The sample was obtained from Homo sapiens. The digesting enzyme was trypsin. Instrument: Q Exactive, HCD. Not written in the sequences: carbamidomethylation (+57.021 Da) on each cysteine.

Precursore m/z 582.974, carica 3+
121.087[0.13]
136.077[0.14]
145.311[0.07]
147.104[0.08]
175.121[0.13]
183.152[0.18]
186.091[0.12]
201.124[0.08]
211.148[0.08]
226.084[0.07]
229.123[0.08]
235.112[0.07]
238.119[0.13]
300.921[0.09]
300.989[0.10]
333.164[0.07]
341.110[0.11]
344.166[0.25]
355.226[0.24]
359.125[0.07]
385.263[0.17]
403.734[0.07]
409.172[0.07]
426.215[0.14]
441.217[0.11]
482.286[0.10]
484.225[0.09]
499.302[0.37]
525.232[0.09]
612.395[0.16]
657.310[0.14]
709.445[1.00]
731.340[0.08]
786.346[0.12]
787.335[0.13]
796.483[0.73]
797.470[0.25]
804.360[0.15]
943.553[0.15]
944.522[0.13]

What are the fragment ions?
175.121 y1 +R | 385.263 y3 +PI | 499.302 y4 +N | 612.395 y5 +L | 709.445 y6 +P | 355.226 y6²⁺ | 796.483 y7 +S | 943.553 y8 +F | 359.125 b3 +END | 804.360 b7 | 482.286 y4-NH3 | 226.084 b2-H2O | 341.110 b3-H2O | 525.232 b5-H2O | 786.346 b7-H2O | 787.335 b7-NH3 | 183.152 PL-CO internal | 186.091 AN internal | 201.124 DI-CO internal | 211.148 PL internal | 229.123 DI internal | 235.112 FS internal

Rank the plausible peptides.
ENDIANFFSPLNPIR (confident)

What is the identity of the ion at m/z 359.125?
The peak at m/z 359.125 is the ion b3, which here means the first 3 residues (END), charge 1+.

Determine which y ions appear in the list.
y1, y3, y4, y5, y6, y7 and y8.